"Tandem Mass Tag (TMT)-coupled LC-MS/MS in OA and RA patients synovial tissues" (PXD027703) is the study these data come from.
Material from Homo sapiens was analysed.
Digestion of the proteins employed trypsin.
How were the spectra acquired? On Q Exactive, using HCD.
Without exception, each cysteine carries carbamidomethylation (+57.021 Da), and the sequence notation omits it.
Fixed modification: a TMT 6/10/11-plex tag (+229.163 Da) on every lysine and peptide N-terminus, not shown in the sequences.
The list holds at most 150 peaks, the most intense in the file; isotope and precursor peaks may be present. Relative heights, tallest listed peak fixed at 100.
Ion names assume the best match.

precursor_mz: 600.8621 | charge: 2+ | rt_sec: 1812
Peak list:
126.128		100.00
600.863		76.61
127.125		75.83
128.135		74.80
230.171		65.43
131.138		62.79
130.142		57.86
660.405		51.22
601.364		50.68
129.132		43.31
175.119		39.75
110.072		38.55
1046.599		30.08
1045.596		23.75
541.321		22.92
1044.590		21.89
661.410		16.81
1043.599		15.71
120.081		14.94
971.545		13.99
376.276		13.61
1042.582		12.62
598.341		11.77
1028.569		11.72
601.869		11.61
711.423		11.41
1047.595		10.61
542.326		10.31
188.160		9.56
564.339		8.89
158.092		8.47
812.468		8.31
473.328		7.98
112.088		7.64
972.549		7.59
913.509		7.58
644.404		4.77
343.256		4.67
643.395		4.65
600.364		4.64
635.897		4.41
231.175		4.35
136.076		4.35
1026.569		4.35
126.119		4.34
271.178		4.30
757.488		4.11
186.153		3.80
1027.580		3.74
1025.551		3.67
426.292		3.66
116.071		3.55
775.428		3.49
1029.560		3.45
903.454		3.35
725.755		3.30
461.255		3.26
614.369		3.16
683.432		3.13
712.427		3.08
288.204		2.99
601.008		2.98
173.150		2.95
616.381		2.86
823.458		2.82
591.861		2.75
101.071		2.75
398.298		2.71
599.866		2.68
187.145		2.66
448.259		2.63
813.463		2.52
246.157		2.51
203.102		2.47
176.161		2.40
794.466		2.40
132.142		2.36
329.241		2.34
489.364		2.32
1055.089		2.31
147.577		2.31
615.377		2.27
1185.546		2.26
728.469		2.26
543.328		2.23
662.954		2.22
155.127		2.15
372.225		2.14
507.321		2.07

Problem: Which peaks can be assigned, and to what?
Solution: y1 +R 175.12, y2 +L 288.20, y6 660.41, y7 +D 775.43, b2 +PV 426.29, b3 +D 541.32, b4 +G 598.34, b5 +L 711.42, b6 +T 812.47, b7 +T 913.51, y1-NH3 158.09, y2-NH3 271.18, y3-NH3 372.23, b6-H2O 794.47, a2 398.30, a5 683.43, precursor-H2O²⁺ 591.86, precursor²⁺ 600.86, immonium R-NH3 112.09, intact tag 230.17, reporter 126.12, reporter 126.13, reporter 127.13, reporter 128.14, reporter 129.13, reporter 130.14, reporter 131.14, reporter M+1 132.14, intact tag M+1 231.18, b3 M+1 542.33, b3 M+2 543.33, precursor²⁺ M+1 601.36, precursor²⁺ M+2 601.87, y6 M+1 661.41, b5 M+1 712.43

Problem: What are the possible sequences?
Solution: PVDGLTTLR, confident, 99%